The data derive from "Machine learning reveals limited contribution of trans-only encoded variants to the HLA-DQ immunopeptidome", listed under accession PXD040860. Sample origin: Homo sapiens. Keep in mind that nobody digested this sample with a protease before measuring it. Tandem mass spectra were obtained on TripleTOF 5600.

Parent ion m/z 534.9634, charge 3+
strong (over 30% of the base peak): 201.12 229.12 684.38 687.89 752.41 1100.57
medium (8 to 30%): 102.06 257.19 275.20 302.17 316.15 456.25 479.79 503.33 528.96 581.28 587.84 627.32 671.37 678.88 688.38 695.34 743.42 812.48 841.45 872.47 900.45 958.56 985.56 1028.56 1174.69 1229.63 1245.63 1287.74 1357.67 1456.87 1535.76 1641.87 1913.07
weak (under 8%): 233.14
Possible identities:
  VESITDIRADIDKK	confident, 99%
Chemical formula: C68H119N19O25 | Theoretical neutral mass: 1601.8625 Da | Error: +3.7 ppm | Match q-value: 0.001 | From protein: Lysosome-associated membrane glycoprotein 1 (LAMP1, P11279) | Protein positions: 139-152 | Precursor neutral mass: 1601.868 Da
Peak annotations:
| m/z | ion |
|---|---|
| 102.06 | immonium E |
| 201.12 | a(2) |
| 229.12 | b(2) |
| 275.20 | y(2) |
| 316.15 | b(3) |
| 479.79 | y(8)^2 |
| 503.33 | y(4) |
| 528.96 | parent-H2O^3 |
| 587.84 | y(10)^2 |
| 627.32 | b(6)-H2O |
| 671.37 | y(6)-H2O |
| 678.88 | y(12)-H2O^2 |
| 687.89 | y(12)^2 |
| 688.38 | y(12)^2+i |
| 743.42 | y(13)-H2O^2 |
| 752.41 | y(13)^2 |
| 958.56 | y(8) |
| 985.56 | b(9) |
| 1100.57 | b(10) |
| 1174.69 | y(10) |
| 1287.74 | y(11) |